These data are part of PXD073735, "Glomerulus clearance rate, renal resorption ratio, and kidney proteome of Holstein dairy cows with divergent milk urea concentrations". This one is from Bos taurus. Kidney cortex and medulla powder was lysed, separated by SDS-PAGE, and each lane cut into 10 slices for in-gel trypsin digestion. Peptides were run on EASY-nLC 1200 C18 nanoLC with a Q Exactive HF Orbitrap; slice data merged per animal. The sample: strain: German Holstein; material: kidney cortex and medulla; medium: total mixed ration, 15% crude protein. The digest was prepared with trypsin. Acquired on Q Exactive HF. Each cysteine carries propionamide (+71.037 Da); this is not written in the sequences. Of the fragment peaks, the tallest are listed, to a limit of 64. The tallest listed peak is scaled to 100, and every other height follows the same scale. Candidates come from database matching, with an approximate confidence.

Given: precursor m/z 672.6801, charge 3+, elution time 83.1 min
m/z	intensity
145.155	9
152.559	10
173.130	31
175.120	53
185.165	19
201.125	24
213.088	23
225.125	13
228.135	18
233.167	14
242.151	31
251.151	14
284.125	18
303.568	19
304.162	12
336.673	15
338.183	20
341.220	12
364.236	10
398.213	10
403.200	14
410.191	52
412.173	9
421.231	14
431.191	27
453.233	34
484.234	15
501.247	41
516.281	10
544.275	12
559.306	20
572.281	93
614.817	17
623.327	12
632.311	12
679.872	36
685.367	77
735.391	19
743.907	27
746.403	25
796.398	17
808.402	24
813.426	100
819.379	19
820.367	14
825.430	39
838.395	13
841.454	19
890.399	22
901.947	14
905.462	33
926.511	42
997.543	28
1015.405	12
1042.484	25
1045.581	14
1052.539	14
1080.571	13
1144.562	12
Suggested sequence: LSPDAFIQM(ox)ALQLAYYR
How sure: 0.99
PTMs: oxidation on M9
Elemental formula: C93H142N22O26S
Error: -0.1 ppm
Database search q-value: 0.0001
Protein: Carnitine O-acetyltransferase (CRAT, Q08DN5)
Protein positions: 427-443
Measured neutral mass: 2015.018 Da
Fragment matches:
ion	m/z
y(1)	175.120
y(2)	338.183
y(3)	501.247
y(4)	572.281
y(5)	685.367
y(6)	813.426
y(7)	926.511
y(8)	997.543
y(9)	1144.562
b(2)	201.125
b(5)	484.234
y(6)-NH3	796.398
a(2)	173.130
int PDA	284.125
int PDAF	431.191
int PDAFI	544.275